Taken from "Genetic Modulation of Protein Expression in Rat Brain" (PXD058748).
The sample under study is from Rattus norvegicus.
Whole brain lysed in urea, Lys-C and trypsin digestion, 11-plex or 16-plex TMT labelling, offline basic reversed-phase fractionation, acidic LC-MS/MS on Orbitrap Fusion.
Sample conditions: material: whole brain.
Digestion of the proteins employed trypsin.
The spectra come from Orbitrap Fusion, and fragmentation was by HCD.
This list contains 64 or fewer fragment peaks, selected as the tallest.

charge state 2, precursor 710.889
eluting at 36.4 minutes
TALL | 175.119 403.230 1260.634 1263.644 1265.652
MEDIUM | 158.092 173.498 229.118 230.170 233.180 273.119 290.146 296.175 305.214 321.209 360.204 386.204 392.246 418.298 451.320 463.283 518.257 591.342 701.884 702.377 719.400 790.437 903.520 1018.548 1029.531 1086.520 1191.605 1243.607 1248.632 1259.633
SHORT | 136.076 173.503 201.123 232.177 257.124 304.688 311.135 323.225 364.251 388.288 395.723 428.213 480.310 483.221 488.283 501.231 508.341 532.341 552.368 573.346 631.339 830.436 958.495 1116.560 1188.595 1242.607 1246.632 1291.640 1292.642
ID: (+304.21)-SAQQALDLDR, probability 0.99
Modified residues: a TMTpro tag on the N-terminus
Chemical formula: C53[13C]7H102N16[15N]2O21
Monoisotopic mass: 1419.7642 Da
Bonds covered: 9 of 9
Organism: Rattus norvegicus
Precursor neutral mass: 1419.763 Da
Fragment ions: 158.092 = y(1)-NH3, 175.119 = y(1), 201.123 = internal LD-CO, 229.118 = internal LD, 257.124 = internal QQ, 273.119 = y(2)-NH3, 290.146 = y(2), 305.214 = tag ion, 364.251 = a(1), 386.204 = y(3)-NH3, 392.246 = b(1), 403.230 = y(3), 428.213 = internal QALD, 463.283 = b(2), 501.231 = y(4)-NH3, 518.257 = y(4), 591.342 = b(3), 631.339 = y(5), 701.884 = parent-H2O 2+, 702.377 = y(6), 719.400 = b(4), 790.437 = b(5), 830.436 = y(7), 903.520 = b(6), 958.495 = y(8), 1018.548 = b(7), 1029.531 = y(9)